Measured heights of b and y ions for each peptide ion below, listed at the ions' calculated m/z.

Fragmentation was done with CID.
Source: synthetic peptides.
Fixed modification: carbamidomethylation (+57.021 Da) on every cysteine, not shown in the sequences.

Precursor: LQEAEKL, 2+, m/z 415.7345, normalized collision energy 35
132.102 3 y1
242.150 45 b2
260.197 8 y2
350.187 9 b6(2+)
359.193 8 y6(2+)
371.193 12 b3
389.239 4 y3
442.230 3 b4
460.277 15 y4
571.272 21 b5
589.319 100 y5
699.367 9 b6
717.378 8 y6

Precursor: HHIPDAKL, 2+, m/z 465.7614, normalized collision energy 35
223.634 2 y4(2+)
243.135 2 b4(2+)
260.197 7 y2
275.125 36 b2
331.234 95 y3
336.167 7 b6(2+)
388.209 36 b3
397.232 43 y7(2+)
400.214 73 b7(2+)
446.261 2 y4
543.314 23 y5
600.289 100 b5
656.398 34 y6
671.326 36 b6
793.457 7 y7
799.421 5 b7

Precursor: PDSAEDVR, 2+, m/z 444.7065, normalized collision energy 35
175.119 8 y1
213.087 5 b2
274.187 100 y2
300.119 17 b3
371.156 14 b4
389.214 11 y3
396.180 1 y7(2+)
500.199 6 b5
518.257 22 y4
589.294 22 y5
615.226 67 b6
676.326 4 y6
714.294 3 b7
791.353 1 y7

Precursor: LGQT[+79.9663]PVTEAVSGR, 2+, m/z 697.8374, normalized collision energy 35
232.140 2 y2
299.171 2 b3
319.172 20 y3
360.188 2 y7(2+)
409.722 1 y8(2+)
418.241 10 y4
458.248 2 y9(2+)
480.185 7 b4
489.278 23 y5
548.755 3 y10(2+)
577.238 3 b5
612.785 7 y11(2+)
618.321 16 y6
641.295 16 y12(2+)
676.307 24 b6
719.368 26 y7
777.354 2 b7
818.437 5 y8
906.397 3 b8
915.489 100 y9
977.434 1 b9
1076.502 5 b10
1096.503 5 y10
1163.534 2 b11
1220.556 1 b12

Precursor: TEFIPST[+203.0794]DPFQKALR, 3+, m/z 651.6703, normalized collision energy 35
231.098 10 b2
378.166 14 b3
430.261 8 y7(2+)
491.250 12 b4
639.838 4 y9(2+)
683.354 1 y10(2+)
731.880 89 y11(2+)
788.422 16 y12(2+)
861.957 100 y13(2+)

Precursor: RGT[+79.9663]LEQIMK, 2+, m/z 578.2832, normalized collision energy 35
214.130 20 b2
260.152 8 y4(2+)
278.153 35 y2
319.139 2 b5(2+)
381.215 8 y6(2+)
383.168 8 b6(2+)
391.237 44 y3
395.144 13 b3
439.710 13 b7(2+)
471.722 24 y7(2+)
500.233 14 y8(2+)
505.230 16 b8(2+)
508.228 24 b4
519.296 61 y4
637.271 34 b5
648.339 18 y5
761.423 100 y6
765.329 46 b6
878.413 61 b7
942.437 5 y7
999.458 11 y8
1009.454 49 b8

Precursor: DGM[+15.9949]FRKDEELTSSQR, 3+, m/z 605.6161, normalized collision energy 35
303.178 1 y2
320.091 2 b3
376.181 5 b6(2+)
390.210 7 y3
433.695 15 b7(2+)
477.242 29 y4
498.216 5 b8(2+)
532.746 1 y9(2+)
562.737 13 b9(2+)
578.289 100 y5
596.794 2 y10(2+)
619.280 7 b10(2+)
623.261 3 b5
669.803 6 b11(2+)
674.844 3 y11(2+)
691.373 27 y6
713.319 2 b12(2+)
748.379 13 y12(2+)
751.356 3 b6
820.416 12 y7
821.896 6 y13(2+)
866.383 2 b7
949.458 9 y8
1064.485 1 y9

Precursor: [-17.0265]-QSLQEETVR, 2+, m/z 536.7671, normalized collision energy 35
175.119 17 y1
199.071 2 b2
274.187 16 y2
312.155 9 b3
317.164 3 y5(2+)
375.235 40 y3
381.193 19 y6(2+)
437.735 9 y7(2+)
440.214 32 b4
481.251 8 y8(2+)
504.278 100 y4
569.257 26 b5
633.320 56 y5
698.299 22 b6
761.379 7 y6
799.347 14 b7
898.415 14 b8

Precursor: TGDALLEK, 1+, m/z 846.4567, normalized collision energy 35
274.103 5 b3
276.155 5 y2
345.140 7 b4
389.239 38 y3
458.225 29 b5
502.324 17 y4
571.309 30 b6
573.361 100 y5
688.388 12 y6
700.351 34 b7
745.409 2 y7

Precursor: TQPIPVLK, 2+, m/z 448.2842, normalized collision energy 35
230.114 43 b2
333.731 1 y6(2+)
440.250 7 b4
666.455 100 y6

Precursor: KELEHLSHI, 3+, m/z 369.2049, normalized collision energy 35
132.102 18 y1
235.142 3 y4(2+)
269.161 6 y2
303.672 20 y5(2+)
319.169 15 b5(2+)
356.193 22 y3
375.711 2 b6(2+)
424.735 25 y7(2+)
469.277 40 y4
487.756 90 b8(2+)
489.256 100 y8(2+)
500.271 4 b4
606.336 3 y5
637.330 3 b5
735.378 2 y6